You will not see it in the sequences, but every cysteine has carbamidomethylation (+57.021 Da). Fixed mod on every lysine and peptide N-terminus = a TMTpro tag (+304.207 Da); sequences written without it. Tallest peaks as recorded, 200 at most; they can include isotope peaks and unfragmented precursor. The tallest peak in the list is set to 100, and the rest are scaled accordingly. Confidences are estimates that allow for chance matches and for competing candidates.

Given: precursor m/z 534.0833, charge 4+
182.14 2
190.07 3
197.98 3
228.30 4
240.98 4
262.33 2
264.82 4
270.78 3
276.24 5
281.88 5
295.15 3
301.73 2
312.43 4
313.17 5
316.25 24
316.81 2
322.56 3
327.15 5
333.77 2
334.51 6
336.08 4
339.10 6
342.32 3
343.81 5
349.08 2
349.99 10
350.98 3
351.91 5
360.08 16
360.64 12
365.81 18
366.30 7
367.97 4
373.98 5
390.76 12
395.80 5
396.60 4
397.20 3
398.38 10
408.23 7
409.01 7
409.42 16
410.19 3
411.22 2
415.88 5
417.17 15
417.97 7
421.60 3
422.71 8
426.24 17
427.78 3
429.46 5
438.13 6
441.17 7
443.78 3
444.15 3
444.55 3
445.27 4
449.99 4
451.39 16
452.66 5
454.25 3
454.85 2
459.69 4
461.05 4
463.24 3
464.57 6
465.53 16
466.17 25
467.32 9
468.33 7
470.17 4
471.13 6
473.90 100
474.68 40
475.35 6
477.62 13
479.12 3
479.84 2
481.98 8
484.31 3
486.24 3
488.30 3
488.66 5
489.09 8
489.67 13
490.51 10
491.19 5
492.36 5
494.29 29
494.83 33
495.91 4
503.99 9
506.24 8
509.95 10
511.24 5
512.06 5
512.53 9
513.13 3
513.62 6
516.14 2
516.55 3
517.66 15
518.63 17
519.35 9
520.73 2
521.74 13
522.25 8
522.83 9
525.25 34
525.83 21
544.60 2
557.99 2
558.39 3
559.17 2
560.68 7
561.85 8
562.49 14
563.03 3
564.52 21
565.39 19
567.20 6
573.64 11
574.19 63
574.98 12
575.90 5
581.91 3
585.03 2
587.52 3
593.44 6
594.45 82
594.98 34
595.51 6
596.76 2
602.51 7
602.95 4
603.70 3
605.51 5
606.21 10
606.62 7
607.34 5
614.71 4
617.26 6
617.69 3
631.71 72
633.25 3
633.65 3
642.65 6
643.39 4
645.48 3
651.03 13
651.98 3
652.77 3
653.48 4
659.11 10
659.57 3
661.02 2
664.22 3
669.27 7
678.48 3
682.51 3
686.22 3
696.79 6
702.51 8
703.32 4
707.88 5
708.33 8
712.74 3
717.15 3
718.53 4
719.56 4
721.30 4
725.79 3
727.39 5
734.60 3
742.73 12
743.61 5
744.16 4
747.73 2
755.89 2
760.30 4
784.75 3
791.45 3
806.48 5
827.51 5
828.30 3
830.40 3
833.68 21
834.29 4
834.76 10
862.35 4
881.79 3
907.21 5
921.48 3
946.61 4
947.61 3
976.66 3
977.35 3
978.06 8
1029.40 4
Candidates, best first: not identified
Measured neutral mass: 2132.304 Da

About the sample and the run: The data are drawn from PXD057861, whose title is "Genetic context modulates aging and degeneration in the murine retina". Derived from Mus musculus. The sample: material: retina; mixed conditions: nine mouse strains at 4, 12 and 18 months, both sexes, plus pooled carrier channel. The protease here was trypsin. Setup: Orbitrap Eclipse, CID. MS2 resolution: low (0.5 m/z tolerance).